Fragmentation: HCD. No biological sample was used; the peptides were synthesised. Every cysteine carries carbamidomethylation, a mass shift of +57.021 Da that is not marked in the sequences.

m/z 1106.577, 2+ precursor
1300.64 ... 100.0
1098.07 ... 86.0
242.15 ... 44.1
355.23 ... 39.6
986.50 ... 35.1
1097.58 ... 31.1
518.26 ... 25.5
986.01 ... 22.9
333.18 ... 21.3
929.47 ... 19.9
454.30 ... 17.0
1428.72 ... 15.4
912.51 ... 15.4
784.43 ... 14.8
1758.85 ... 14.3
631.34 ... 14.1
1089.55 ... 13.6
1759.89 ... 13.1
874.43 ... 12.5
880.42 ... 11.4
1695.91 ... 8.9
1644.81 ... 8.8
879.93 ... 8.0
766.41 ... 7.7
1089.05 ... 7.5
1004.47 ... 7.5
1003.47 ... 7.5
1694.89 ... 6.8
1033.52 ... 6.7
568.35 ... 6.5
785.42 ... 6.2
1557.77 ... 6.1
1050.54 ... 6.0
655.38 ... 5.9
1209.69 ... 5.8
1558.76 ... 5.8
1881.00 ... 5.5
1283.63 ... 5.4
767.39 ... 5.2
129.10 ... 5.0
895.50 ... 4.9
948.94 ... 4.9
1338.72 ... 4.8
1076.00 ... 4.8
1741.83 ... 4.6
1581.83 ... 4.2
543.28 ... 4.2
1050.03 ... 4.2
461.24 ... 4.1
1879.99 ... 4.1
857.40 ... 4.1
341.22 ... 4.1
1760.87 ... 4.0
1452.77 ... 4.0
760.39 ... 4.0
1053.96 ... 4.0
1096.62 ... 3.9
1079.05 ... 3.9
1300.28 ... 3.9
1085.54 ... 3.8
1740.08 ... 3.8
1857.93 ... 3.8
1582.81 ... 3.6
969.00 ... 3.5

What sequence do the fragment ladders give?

Precursor m/z 1106.577, charge 2+, neutral mass 2211.139 Da.

For the y series, read from the C-terminus and start from water plus a proton (19.018):
y 333.18: +314.16 = possibly K + W (order not shown)
y 461.24: +128.06 = Q
y 518.26: +57.02 = G
y 631.34: +113.08 = L/I
y 760.39: +129.05 = E
y 874.43: +114.04 = N
y 1003.47: +129.04 = E
y 1300.64: +297.17 = a stretch that the mass alone does not identify
y 1428.72: +128.08 = K
y 1557.77: +129.05 = E
y 1644.81: +87.04 = S
y 1758.85: +114.04 = N
y 1857.93: +99.08 = V
MH+ minus the last y ion: 354.22 = a stretch that the mass alone does not identify

b series, N-terminal residue first, counted from a proton (1.007):
b2 242.15: +241.14 = possibly L/I + Q (order not shown)
b3 355.23: +113.08 = L/I
b4 454.30: +99.07 = V
b5 568.35: +114.05 = N
b6 655.38: +87.03 = S
b7 784.43: +129.05 = E
b8 912.51: +128.08 = K
b 1209.69: +297.18 = a stretch that the mass alone does not identify
b 1338.72: +129.03 = E
b 1452.77: +114.05 = N
b 1581.83: +129.06 = E
b 1879.99: +298.16 = a stretch that the mass alone does not identify
Taking water and the last b ion from MH+ leaves 314.15 = possibly Q + W (order not shown)

These steps get as far as <gap 241.14>LVNSEK<gap 297.18>ENELGQ<gap 314.16>, leaving the gaps open. Read L as L or I.

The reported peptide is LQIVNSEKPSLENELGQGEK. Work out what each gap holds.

241.14: LQ, 241.143 by calculation
297.18: PSL, 297.169 by calculation
314.16: GEK, 314.159 by calculation
The whole peptide comes to 2211.138 Da, against 2211.139 measured.

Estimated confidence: firm, 99%
Annotated peaks: [(129.10, "y1-H2O"), (242.15, "b2"), (333.18, "y3"), (341.22, "int. QIV"), (355.23, "b3"), (454.30, "b4"), (461.24, "y4"), (518.26, "y5"), (568.35, "b5"), (631.34, "y6"), (655.38, "b6"), (760.39, "y7"), (766.41, "b7-H2O"), (767.39, "b7-NH3"), (784.43, "b7"), (857.40, "y8-NH3"), (874.43, "y8"), (879.93, "y16(2+)"), (895.50, "b8-NH3"), (912.51, "b8"), (929.47, "y17(2+)"), (969.00, "b18(2+)"), (986.01, "y18(2+)"), (1003.47, "y9"), (1004.47, "y9 isotope"), (1033.52, "b19(2+)"), (1050.03, "y19(2+)"), (1050.54, "y19(2+) isotope"), (1096.62, "b10"), (1097.58, "precursor-H2O(2+)"), (1098.07, "precursor-NH3(2+)"), (1209.69, "b11"), (1283.63, "y12-NH3"), (1300.64, "y12"), (1338.72, "b12"), (1428.72, "y13"), (1452.77, "b13"), (1557.77, "y14"), (1581.83, "b14"), (1644.81, "y15"), (1694.89, "b15"), (1695.91, "b15 isotope"), (1741.83, "y16-NH3"), (1758.85, "y16"), (1857.93, "y17"), (1879.99, "b17"), (1881.00, "b17 isotope")]